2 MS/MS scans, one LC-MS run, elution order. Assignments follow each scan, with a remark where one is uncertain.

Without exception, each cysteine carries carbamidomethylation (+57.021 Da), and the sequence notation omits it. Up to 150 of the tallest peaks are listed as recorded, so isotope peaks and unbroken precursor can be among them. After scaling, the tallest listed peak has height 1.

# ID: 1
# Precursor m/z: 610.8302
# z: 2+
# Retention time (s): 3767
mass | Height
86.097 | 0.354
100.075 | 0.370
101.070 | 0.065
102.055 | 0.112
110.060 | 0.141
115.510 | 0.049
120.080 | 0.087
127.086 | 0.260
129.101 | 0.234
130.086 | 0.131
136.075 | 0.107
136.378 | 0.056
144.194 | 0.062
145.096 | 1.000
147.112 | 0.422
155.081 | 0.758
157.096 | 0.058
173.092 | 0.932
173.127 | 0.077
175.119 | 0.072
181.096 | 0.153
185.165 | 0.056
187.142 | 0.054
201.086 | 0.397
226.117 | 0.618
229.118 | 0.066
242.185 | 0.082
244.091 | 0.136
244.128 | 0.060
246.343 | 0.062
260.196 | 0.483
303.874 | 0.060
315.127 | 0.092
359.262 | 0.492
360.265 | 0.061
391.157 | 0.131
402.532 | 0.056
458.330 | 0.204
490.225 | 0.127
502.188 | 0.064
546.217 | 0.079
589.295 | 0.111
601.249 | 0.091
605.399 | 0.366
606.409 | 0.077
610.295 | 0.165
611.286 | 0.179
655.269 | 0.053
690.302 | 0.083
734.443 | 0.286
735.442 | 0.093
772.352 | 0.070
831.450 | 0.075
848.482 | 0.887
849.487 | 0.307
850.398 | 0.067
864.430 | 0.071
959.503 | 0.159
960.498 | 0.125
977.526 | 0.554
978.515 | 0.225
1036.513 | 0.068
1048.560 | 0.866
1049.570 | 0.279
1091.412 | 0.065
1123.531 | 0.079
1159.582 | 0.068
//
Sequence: not identified

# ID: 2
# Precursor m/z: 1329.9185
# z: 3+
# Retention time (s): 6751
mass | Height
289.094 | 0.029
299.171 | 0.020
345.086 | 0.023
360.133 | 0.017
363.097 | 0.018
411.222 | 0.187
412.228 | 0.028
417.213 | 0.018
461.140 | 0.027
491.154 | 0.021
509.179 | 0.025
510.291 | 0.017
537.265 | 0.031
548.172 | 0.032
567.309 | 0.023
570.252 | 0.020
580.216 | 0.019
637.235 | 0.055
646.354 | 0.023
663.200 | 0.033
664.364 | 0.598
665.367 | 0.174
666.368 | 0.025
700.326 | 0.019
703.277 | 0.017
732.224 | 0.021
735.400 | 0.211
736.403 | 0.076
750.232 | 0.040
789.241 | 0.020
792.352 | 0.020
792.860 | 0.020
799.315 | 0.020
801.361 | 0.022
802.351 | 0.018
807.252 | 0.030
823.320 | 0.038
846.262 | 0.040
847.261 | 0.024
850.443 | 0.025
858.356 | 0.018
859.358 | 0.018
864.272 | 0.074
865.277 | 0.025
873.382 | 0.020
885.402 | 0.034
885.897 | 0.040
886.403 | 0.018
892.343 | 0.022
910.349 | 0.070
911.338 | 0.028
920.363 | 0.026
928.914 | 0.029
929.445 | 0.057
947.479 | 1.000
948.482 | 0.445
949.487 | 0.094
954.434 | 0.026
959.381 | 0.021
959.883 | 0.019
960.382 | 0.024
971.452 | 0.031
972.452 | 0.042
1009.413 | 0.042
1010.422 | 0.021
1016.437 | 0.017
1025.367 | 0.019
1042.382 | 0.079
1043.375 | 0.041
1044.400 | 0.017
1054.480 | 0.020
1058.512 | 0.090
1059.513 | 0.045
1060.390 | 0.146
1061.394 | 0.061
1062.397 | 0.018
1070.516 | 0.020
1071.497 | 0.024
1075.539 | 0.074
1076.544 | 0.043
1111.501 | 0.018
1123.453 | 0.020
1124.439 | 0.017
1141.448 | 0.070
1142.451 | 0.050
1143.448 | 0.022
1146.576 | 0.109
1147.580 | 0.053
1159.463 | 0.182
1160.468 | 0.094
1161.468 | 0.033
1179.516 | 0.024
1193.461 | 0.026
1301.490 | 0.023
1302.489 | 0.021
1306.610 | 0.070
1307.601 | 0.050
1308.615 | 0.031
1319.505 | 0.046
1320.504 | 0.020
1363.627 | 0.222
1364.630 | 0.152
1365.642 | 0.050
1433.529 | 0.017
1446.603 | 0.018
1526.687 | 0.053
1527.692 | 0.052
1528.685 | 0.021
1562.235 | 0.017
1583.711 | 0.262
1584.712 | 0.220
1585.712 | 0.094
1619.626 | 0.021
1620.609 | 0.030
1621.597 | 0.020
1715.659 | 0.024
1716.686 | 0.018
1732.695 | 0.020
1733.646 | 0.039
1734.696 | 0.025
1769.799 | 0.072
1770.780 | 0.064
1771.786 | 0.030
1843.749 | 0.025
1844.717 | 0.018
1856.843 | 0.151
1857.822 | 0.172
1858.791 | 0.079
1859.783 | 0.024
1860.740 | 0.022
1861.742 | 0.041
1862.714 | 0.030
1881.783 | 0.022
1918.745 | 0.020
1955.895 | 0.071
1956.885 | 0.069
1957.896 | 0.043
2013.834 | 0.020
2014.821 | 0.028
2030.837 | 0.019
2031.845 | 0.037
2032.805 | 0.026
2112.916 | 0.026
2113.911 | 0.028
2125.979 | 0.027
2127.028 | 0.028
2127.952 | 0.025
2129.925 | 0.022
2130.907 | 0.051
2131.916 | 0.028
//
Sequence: DSCQGDSGGPVVCNGELQGIVSWGYGCALADNPGVYTK (confidence 0.90)
Fragment assignments: 411.222 y3; 510.291 y4; 567.309 y5; 664.364 y6; 363.097 b3; 491.154 b4; 548.172 b5; 663.200 b6; 750.232 b7; 807.252 b8; 864.272 b9; 1060.390 b11; 1159.463 b12; 1319.505 b13; 1433.529 b14; 1619.626 b16; 1732.695 b17; 1860.740 b18; 2030.837 b20; 2129.925 b21; 646.354 y6-H2O; 345.086 b3-H2O; 732.224 b7-H2O; 789.241 b8-H2O; 846.262 b9-H2O; 1042.382 b11-H2O; 1141.448 b12-H2O; 1301.490 b13-H2O; 1715.659 b17-NH3; 1843.749 b18-NH3; 2013.834 b20-NH3; 2112.916 b21-NH3; 289.094 GCA internal; 299.171 LQG internal; 417.213 PGVY internal; 461.140 CQGD internal; 412.228 y3 M+1; 665.367 y6 M+1; 666.368 y6 M+2; 847.261 b9-H2O M+1; 865.277 b9 M+1; 1061.394 b11 M+1; 1062.397 b11 M+2; 1142.451 b12-H2O M+1; 1143.448 b12-H2O M+2; 1160.468 b12 M+1; 1161.468 b12 M+2; 1302.489 b13-H2O M+1; 1320.504 b13 M+1; 1861.742 b18 M+1; 2014.821 b20-NH3 M+1; 2031.845 b20 M+1; 2113.911 b21-NH3 M+1

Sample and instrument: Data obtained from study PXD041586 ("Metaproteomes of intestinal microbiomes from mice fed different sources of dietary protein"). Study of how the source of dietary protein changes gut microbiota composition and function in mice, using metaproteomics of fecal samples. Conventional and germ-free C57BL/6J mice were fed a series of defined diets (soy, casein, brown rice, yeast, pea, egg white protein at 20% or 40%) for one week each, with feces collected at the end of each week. Sample details: strain: C57BL/6J; material: feces; treatment: 20% casein protein diet. Cleavage enzyme: trypsin. Note that the data were acquired on Q Exactive HF with HCD fragmentation.